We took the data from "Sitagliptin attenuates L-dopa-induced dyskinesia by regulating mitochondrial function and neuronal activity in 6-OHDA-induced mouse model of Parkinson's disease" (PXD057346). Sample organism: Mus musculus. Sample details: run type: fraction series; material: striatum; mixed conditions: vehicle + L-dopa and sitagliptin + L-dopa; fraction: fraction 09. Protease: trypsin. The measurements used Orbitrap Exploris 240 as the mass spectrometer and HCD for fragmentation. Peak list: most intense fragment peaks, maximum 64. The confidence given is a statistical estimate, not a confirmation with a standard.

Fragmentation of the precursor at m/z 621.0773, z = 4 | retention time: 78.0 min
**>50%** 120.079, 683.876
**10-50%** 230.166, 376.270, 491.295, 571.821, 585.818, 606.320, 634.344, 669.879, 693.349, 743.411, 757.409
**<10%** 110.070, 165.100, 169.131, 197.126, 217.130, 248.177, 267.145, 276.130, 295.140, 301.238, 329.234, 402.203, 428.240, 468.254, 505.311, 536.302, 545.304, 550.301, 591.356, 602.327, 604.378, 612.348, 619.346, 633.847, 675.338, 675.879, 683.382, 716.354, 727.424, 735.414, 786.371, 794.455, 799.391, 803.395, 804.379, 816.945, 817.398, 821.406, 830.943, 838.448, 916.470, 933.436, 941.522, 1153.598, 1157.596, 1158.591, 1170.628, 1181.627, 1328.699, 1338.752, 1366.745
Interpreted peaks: y1 +K(tmt) = 376.27, y2 +D = 491.30, y3 +D = 606.32, y4 +S = 693.35, y5 +Q = 821.41, b1 +(tmt)-V = 329.23, b3 +SE = 545.30, b4 +G = 602.33, b6++ +PR = 428.24, b8++ +PF = 550.30, b9 +A = 1170.63, b9++ = 585.82, b10++ +P = 634.34, b11 +V = 1366.75, b11++ = 683.88, b12++ +F = 757.41, b13++ +F = 830.94, y4-H2O = 675.34, y5-H2O = 803.40, y5-NH3 = 804.38, y5-H2O++ = 402.20, b6-NH3 = 838.45, b7-NH3++ = 468.25, b9-NH3 = 1153.60, a1 = 301.24, a11 = 1338.75, PV-CO internal = 169.13, PV internal = 197.13, FF-CO internal = 267.15, FQ internal = 276.13, FF internal = 295.14, imm(F) = 120.08, tag ion = 230.17
Candidate peptides:
- (tmt)-VSEGPRPFAPVFFQSDDK(tmt) - 99%
Modified residues: a TMT 6/10/11-plex tag on the N-terminus and a TMT 6/10/11-plex tag on K18 | Chemical formula: C109[13C]8H175N25[15N]2O32 | Calculated monoisotopic mass: 2480.3106 Da | Mass error: -12.3 ppm | Explained intensity: 75% | Bonds covered: 14 of 17 | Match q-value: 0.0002 | Source protein: Microtubule-associated protein 2 (Map2, P20357) | Position in protein: 332-349 | Organism: Mus musculus | Observed mass: 2480.280 Da | Order not fixed by the main ion series: S2-E3, P5-R6, P7-F8